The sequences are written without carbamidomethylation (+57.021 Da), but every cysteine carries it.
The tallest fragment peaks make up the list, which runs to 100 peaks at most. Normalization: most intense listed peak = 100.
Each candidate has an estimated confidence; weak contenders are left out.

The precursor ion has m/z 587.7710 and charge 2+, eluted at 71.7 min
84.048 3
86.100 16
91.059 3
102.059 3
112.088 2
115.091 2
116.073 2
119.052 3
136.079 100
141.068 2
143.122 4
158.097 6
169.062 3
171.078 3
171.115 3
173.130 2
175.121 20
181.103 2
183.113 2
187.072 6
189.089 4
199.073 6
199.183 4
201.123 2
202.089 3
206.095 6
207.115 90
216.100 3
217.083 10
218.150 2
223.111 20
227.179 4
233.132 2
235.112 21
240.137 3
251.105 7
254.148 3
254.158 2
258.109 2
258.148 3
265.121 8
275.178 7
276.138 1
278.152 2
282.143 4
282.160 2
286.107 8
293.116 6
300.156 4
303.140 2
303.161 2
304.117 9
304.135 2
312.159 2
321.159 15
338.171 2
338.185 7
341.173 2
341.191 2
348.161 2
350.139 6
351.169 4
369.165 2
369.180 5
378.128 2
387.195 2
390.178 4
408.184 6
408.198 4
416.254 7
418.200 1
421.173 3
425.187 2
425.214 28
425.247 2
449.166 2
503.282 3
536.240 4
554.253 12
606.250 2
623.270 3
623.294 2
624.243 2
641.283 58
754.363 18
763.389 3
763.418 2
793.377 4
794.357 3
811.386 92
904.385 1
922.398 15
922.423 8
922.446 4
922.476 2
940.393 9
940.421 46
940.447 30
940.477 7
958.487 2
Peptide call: AYEGLSESYR
Assignment confidence: very strong, 99%
Also possible: none
Modifications: none; Bond coverage: 8 of 9; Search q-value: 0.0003
Assigned peaks:
- 112.088: imm R-NH3
- 169.062: internal EG-H2O
- 171.115: internal GL
- 173.130: internal LS-CO
- 175.121: y1
- 183.113: internal LS-H2O
- 187.072: internal EG
- 189.089: internal SE-CO
- 199.073: internal SE-H2O
- 201.123: internal LS
- 207.115: a2
- 217.083: internal SE
- 235.112: b2
- 251.105: internal SY
- 265.121: internal YE-CO
- 282.143: internal EGL-H2O
- 293.116: internal YE
- 300.156: internal EGL
- 304.117: internal SES
- 321.159: y2-NH3
- 338.185: y2
- 369.180: y6-NH3^2
- 408.184: y3-NH3
- 421.173: b4
- 425.214: y3
- 536.240: y4-H2O
- 554.253: y4
- 623.270: y5-H2O
- 641.283: y5
- 754.363: y6
- 793.377: y7-H2O
- 794.357: y7-NH3
- 811.386: y7
- 922.423: y8-H2O
- 940.447: y8

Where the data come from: Sample details: organism: Helicobacter pylori. Protease used: trypsin.